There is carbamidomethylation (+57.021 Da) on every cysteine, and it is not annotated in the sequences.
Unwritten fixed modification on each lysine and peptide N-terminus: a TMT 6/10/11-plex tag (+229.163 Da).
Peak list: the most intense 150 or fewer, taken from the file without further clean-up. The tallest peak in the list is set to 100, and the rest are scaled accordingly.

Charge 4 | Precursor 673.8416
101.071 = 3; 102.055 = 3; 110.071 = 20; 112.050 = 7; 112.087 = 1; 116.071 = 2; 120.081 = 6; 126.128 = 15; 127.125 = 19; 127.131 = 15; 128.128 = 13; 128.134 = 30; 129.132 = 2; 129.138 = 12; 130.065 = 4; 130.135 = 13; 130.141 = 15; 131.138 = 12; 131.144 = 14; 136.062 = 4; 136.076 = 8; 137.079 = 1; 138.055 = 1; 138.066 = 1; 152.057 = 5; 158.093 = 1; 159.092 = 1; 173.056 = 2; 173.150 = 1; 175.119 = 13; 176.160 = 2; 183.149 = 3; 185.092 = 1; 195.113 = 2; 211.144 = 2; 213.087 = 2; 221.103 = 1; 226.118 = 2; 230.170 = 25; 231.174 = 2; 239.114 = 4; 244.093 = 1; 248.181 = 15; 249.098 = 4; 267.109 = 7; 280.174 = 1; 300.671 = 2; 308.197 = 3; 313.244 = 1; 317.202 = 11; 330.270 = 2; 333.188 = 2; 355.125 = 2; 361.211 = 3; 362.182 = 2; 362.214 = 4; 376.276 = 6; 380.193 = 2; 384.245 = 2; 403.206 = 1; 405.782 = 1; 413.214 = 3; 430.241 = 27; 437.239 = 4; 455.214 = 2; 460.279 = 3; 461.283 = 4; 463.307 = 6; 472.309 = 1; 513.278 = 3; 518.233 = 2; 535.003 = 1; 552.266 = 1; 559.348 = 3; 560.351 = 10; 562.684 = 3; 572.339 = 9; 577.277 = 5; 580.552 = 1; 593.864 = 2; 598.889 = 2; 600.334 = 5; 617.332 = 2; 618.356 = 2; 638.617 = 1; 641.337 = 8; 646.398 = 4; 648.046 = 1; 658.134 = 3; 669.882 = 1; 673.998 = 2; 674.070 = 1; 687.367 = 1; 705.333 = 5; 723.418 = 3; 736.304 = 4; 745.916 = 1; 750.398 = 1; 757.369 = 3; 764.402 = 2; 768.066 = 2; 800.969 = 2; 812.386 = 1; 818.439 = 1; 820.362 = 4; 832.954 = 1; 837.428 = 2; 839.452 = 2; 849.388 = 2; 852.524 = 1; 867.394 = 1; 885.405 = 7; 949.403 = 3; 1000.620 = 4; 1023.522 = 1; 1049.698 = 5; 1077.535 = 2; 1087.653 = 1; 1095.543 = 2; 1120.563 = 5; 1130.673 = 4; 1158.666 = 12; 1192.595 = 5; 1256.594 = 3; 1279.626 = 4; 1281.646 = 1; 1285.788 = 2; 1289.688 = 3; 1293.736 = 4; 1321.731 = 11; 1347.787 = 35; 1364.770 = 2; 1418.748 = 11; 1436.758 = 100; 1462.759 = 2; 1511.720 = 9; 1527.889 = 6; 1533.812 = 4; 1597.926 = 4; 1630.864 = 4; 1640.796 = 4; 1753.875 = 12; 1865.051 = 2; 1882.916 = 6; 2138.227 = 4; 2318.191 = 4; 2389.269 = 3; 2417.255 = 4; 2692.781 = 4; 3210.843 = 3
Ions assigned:
y1 +R: 175.119
y3 +SA: 333.188
y4 +P: 430.241
y5 +M[+15.9949]: 577.277
y7 +GA: 705.333
y8 +D: 820.362
y9 +E: 949.403
y12 +PPL: 1256.594
b1 +S: 317.202
b3 +PW: 600.334
b4 +S: 687.367
b6 +NK: 1158.666
b7 +Y: 1321.731
b8 +D: 1436.758
b9 +P: 1533.812
b10 +P: 1630.864
y1-17: 158.093
y4-17: 413.214
y5-64: 513.278
y7-64: 641.337
y9-64: 885.405
y11-64: 1095.543
y12-64: 1192.595
b8-18: 1418.748
a3: 572.339
a6: 1130.673
a7: 1293.736
int(DGA): 244.093
int(PPL): 308.197
int(PPLE): 437.239
int(PLED): 455.214
int(PPLED): 552.266
int(NKYD): 750.398
imm E: 102.055
imm R-17: 112.087
imm Y: 136.076
imm W: 159.092
cleaved tag: 230.170
reporter: 126.128
reporter: 127.125
reporter: 127.131
reporter: 128.128
reporter: 128.134
reporter: 129.132
reporter: 129.138
reporter: 130.135
reporter: 130.141
reporter: 131.138
reporter: 131.144
imm Y+i: 137.079
cleaved tag+i: 231.174
Top hit: SPWSNKYDPPLEDGAM[+15.9949]PSAR - 99%
Precursor error: +0.2 ppm; Explained intensity: 58%; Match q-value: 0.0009; From protein: F-actin-capping protein subunit beta (CAPZB, P47756); Observed mass: 2691.337 Da

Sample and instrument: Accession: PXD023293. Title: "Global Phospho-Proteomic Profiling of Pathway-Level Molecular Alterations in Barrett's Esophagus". Derived from Homo sapiens. Experimental condition: material: esophageal biopsy; multiplexed: Barrett's esophagus, paired adjacent normal and non-Barrett's control biopsies. The enzyme used for digestion was trypsin. Instrument used: Q Exactive HF-X. Peaks come from MaxQuant's processed lists, in which most multiply charged fragments are given as 1+.